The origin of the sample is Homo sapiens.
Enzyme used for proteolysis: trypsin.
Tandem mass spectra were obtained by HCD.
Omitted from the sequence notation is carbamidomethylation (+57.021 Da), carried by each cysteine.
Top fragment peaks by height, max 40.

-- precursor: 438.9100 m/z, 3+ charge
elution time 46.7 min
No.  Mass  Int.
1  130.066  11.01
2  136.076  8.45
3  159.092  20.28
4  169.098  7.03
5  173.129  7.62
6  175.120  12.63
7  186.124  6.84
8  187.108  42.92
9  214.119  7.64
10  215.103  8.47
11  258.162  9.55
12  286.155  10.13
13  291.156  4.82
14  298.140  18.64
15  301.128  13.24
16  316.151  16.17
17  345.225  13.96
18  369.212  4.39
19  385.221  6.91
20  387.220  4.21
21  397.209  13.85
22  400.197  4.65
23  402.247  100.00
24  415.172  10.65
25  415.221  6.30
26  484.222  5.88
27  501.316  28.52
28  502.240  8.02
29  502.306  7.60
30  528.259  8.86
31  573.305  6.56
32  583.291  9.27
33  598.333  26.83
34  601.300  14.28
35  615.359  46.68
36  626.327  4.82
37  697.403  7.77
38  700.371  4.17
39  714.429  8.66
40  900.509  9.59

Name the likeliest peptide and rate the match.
{"VDTVWVNVGGLR": 0.99}

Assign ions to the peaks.
159.09 (W immonium) | 175.12 (y1) | 186.12 (internal-VN-CO) | 187.11 (a2) | 214.12 (internal-VN) | 215.10 (b2) | 258.16 (internal-VW-CO) | 286.16 (internal-VW) | 298.14 (b3-H2O) | 316.15 (b3) | 345.23 (y3) | 385.22 (y4-NH3) | 397.21 (b4-H2O) | 400.20 (internal-WVN) | 402.25 (y4) | 415.22 (b4) | 501.32 (y5) | 573.31 (a5) | 583.29 (b5-H2O) | 598.33 (y6-NH3) | 601.30 (b5) | 615.36 (y6) | 697.40 (y7-NH3) | 700.37 (b6) | 714.43 (y7) | 900.51 (y8)

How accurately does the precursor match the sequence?
Expected m/z 438.9103; deviation -0.8 ppm.

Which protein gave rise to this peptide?
tRNA (guanine(6)-N(2))-methyltransferase THUMP3 (THUMPD3, Q9BV44), residues 465 to 476.

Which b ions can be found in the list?
b2, b3, b4, b5 and b6.

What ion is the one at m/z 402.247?
m/z: 402.247 | Ion: y4 | Description: the last 4 residues (GGLR), charge 1+